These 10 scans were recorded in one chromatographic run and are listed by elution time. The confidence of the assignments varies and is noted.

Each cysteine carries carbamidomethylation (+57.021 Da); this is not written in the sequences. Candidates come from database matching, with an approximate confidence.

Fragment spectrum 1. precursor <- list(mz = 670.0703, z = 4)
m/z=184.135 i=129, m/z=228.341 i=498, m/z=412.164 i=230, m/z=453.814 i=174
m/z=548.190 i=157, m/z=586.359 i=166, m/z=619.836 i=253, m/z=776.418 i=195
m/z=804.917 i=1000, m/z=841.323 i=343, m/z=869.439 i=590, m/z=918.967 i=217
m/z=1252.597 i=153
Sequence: HEEGSETAVEGGQQASGEHQTRPKK (prob. 0.60); none of these (prob. 0.40)
Peak labels: y15 2+ (804.917); y16 2+ (869.439); b8 (841.323); y11 2+ (619.836); b8-H2O 2+ (412.164); y17 2+ (918.967); y14 2+ (776.418)

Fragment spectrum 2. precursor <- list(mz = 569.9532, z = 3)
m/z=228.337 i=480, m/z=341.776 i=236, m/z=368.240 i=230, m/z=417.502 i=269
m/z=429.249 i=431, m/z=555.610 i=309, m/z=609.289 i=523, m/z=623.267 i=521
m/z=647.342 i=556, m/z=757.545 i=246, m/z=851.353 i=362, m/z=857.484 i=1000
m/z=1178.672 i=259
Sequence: SEKYDPMPLESQRK (prob. 0.60); none of these (prob. 0.40)
Peak labels: y7 (857.484); y5 (647.342); b5 (623.267); y7 2+ (429.249); b7 (851.353)

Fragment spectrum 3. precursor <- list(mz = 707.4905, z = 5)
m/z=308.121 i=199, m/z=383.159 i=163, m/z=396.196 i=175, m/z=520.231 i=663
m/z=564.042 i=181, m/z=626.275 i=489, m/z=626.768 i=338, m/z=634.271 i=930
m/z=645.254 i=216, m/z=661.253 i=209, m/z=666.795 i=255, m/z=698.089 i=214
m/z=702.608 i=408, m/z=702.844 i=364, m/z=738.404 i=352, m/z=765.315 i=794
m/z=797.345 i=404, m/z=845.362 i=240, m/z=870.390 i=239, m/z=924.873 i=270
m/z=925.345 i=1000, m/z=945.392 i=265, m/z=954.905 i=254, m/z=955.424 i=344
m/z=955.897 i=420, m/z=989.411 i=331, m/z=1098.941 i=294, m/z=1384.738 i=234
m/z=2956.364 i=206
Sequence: GYSPTPDHRHCQDIDECQQGNLCMNGQCR (prob. 0.90)
Peak labels: y7 (925.345); y5 (634.271); y6 (765.315); y4 (520.231); b18 2+ (1098.941); b16 2+ (954.905); b3 (308.121); y6 2+ (383.159)

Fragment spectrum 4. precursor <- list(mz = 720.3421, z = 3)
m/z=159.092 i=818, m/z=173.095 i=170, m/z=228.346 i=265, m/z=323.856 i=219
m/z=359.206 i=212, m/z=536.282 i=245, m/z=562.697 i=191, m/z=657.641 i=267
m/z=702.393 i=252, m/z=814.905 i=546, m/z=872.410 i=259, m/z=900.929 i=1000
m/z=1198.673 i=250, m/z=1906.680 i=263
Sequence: ATWGDGGDNSPSNVVSKQPSR (prob. 0.90)
Peak labels: b18 2+ (900.929); immonium W (159.092); y16 2+ (814.905); y17 2+ (872.410); y6 (702.393); y11 (1198.673); y3 (359.206); b2 (173.095)

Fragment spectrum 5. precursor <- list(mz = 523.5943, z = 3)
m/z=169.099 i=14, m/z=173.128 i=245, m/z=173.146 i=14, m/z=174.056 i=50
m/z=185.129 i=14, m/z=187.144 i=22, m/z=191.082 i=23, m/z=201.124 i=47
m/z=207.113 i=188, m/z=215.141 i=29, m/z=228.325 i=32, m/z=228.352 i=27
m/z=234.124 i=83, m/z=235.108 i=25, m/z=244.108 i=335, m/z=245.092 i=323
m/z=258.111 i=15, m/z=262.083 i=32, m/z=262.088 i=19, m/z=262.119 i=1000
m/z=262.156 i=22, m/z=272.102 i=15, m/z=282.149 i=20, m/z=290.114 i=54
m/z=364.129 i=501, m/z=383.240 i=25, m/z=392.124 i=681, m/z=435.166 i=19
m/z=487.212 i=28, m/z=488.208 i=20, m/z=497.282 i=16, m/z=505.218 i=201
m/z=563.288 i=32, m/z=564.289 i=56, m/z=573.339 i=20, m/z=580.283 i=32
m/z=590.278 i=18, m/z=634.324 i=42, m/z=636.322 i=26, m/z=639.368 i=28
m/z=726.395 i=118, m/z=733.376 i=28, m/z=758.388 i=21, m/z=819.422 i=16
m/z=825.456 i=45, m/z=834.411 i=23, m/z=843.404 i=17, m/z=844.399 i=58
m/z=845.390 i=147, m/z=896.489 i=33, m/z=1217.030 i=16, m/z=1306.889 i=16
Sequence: SFTSSYAVSAANHVK (prob. 0.90)
Peak labels: a2 (207.113); y7 (726.395); y8 (825.456); y9 (896.489); y6 (639.368); y3 (383.240); b2 (235.108); b8 (843.404); y4 (497.282)

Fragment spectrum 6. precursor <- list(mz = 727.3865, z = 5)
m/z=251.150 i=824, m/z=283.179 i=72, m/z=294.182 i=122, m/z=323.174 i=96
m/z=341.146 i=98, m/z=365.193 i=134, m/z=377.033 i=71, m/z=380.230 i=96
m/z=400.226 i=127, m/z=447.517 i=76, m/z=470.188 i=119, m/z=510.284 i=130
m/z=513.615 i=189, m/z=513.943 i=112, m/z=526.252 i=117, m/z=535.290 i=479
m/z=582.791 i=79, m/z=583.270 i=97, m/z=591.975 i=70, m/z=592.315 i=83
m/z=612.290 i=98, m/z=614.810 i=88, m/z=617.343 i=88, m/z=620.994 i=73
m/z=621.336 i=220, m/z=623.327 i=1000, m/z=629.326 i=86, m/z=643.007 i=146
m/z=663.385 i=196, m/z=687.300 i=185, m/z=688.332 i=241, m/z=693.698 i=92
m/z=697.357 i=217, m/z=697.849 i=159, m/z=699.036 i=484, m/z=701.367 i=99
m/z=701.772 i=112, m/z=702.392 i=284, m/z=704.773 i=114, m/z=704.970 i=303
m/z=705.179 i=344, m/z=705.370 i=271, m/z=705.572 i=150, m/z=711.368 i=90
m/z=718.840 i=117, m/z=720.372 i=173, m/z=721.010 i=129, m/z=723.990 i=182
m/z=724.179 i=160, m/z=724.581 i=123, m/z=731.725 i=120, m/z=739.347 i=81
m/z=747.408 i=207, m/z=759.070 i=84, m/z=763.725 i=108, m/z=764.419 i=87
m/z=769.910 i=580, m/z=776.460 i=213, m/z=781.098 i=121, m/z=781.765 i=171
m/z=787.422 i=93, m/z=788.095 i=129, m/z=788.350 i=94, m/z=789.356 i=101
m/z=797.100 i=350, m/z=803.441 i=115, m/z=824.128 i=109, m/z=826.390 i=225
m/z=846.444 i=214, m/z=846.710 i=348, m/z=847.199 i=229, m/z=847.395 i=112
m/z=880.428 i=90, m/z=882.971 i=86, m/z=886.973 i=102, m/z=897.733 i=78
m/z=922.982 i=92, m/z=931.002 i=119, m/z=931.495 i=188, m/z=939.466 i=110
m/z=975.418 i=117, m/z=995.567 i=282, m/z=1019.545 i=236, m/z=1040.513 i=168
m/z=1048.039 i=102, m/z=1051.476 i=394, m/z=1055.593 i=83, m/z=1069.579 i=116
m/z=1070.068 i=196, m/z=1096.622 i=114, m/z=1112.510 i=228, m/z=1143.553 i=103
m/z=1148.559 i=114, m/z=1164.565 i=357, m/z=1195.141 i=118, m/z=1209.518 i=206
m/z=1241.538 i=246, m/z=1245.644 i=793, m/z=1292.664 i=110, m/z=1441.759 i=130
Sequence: LHNLNQESDLKTPGPKPGPAPPVPENELKPGFSK (prob. 0.99)
Peak labels: y11 2+ (623.327); b2 (251.150); y11 (1245.644); y14 2+ (769.910); b20 3+ (699.036); y5 (535.290); b9 (1051.476); b10 (1164.565); y33 5+ iso1 (704.970); y9 (1019.545); b12 2+ (697.357); y7 (776.460); y22 3+ (747.408); y6 (663.385); y14 3+ (513.615); precursor-NH3 5+ (723.990); b6 (720.372); b18 3+ (643.007); b3 (365.193); y13 (1441.759); y9 2+ (510.284); int(PPV) (294.182); y23 3+ (781.098); int(PENE) (470.188); y18 2+ (931.002); b9 2+ (526.252); y33 5+ (704.773); b11 (1292.664); b22 3+ (763.725); b20 2+ (1048.039); b16 2+ (886.973); int(PEN) (341.146); int(PENEL) (583.270); y7-NH3 2+ (380.230); int(PGPA) (323.174); int(PENELK) (711.368); y11-NH3 2+ (614.810); b5 (592.315); b10 2+ (582.791); y18 3+ (620.994); int(GPK) (283.179)
Likely also present: AGAGSATLSMAYAGAR (2+, m/z 727.86): b8 (629.326); y8 (826.390); b10 (847.395); y9 (939.466); y10 (1040.513)

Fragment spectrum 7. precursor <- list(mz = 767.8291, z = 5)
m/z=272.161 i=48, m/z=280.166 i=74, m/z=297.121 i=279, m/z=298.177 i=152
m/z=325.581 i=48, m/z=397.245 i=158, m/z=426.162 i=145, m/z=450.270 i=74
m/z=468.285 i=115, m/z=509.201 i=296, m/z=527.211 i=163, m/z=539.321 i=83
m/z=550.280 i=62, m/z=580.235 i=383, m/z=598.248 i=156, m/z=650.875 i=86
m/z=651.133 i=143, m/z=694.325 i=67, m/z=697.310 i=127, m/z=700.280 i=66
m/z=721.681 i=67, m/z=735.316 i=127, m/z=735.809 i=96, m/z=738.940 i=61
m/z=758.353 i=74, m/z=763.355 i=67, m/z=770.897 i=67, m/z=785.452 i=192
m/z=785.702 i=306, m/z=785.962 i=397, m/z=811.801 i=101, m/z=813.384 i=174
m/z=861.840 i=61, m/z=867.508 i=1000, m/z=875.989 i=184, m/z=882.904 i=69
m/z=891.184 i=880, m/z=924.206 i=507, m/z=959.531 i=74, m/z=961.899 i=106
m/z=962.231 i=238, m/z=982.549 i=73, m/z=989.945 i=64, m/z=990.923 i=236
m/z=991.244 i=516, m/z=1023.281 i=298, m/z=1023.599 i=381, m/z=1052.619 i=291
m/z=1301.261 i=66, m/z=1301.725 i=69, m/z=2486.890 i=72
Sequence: [Gln->pyro-Glu]-QGQETAVAPSLVAPALSKPKKPLGSSTAAPQRPIATQR (prob. 0.90)
Peak labels: y25 3+ (867.508); y26 3+ (891.184); y27 3+ (924.206); b6-H2O (580.235); y30 3+ (1023.281); b5-H2O (509.201); y20 2+ (1052.619); b3 (297.121); y28 3+ iso1 (962.231); y29 3+ (990.923); y17 2+ (875.989); b5 (527.211); int(PSLV) (397.245); b6 (598.248); int(PSL) (298.177); b4 (426.162); b7 (697.310); int(PSLVA) (468.285); y28 3+ (961.899); precursor 4+ (959.531); int(PSL-H2O) (280.166); int(TAV) (272.161)

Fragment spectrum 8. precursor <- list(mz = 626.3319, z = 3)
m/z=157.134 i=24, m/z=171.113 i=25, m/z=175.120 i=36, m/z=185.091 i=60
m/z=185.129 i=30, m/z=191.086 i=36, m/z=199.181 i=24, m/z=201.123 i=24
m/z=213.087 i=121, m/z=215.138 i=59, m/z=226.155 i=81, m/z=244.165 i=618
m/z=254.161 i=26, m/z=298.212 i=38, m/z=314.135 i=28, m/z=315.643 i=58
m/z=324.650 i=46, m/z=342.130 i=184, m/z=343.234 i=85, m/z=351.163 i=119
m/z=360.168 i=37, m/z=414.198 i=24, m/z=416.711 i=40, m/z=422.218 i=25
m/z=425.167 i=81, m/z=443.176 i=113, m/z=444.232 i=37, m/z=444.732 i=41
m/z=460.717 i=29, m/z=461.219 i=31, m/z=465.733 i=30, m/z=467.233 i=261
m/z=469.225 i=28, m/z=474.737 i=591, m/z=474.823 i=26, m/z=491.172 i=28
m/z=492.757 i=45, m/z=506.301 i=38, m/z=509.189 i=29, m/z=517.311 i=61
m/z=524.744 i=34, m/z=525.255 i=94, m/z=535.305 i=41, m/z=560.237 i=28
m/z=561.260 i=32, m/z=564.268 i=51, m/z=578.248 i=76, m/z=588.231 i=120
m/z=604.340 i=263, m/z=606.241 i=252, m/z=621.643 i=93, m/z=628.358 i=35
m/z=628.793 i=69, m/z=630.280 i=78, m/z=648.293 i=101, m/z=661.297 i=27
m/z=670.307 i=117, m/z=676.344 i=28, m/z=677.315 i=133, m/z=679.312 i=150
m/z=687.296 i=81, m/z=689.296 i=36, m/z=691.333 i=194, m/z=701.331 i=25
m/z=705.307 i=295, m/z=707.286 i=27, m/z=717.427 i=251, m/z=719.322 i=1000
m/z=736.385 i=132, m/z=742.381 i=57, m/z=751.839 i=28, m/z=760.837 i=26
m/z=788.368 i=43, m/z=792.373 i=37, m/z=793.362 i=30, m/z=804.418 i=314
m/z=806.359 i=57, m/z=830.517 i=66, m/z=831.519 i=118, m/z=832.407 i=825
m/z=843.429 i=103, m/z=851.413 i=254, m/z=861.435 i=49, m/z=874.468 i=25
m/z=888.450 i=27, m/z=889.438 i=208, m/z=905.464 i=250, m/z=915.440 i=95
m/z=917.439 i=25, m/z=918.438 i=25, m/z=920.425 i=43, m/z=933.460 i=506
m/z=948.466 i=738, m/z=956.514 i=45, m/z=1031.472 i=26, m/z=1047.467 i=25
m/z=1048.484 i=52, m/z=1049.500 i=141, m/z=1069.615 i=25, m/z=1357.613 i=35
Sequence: MSTKEVDQQLLSIQTR (prob. 0.90)
Peak labels: y5 (604.340); y6 (717.427); b15-NH3 2+ (843.429); y7 (830.517); y4 (517.311); y9-NH3 2+ (535.305); a2 (191.086); y1 (175.120); b6 (676.344); b5-NH3 (560.237); b9 (1047.467); y9-NH3 (1069.615)

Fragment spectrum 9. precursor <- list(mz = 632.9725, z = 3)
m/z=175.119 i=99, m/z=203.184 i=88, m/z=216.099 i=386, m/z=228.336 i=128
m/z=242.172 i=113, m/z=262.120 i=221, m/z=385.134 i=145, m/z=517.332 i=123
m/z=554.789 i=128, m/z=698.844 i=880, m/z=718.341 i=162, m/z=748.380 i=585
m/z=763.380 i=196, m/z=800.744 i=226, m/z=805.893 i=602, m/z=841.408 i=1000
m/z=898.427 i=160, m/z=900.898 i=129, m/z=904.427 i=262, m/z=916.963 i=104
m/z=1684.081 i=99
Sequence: TNADVMSALSQGYRMPR (prob. 0.90)
Peak labels: y15 2+ (841.408); y12 2+ (698.844); y14 2+ (805.893); y13 2+ (748.380); b2 (216.099); y16 2+ (898.427); b4-NH3 (385.134); y1 (175.119)

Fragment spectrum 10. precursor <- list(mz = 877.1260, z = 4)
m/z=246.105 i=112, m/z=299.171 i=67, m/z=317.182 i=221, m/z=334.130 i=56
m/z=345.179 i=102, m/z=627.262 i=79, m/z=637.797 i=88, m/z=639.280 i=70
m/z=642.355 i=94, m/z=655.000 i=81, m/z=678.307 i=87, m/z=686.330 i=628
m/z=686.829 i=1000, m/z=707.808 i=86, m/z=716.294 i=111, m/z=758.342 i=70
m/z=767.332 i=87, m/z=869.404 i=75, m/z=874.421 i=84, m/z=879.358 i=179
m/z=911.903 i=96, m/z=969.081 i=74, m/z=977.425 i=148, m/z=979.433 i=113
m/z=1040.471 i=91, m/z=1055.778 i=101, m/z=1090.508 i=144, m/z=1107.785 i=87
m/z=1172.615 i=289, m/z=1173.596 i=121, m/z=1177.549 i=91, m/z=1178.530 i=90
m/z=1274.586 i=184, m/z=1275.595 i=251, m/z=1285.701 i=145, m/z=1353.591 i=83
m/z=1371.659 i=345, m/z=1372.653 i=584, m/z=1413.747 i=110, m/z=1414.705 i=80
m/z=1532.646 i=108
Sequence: TSGVCVDWRTTDFCAMSCPPSLVYNHCER (prob. 0.90)
Peak labels: y11 2+ iso1 (686.829); y11 2+ (686.330); y11 (1371.659); y10 iso1 (1275.595); a4 (317.182); y10 (1274.586); y7 (977.425); y8 (1090.508); b3 (246.105); b4 (345.179); y9 (1177.549); y10 2+ (637.797)

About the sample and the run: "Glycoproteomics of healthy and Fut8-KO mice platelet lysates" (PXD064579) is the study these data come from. Sample origin: Mus musculus. Conditions of this sample: material: platelet lysate; extract: HILIC glycopeptide enrichment of tryptic peptides. Digestion enzyme: trypsin. Spectra from Orbitrap Exploris 480, fragmentation method HCD.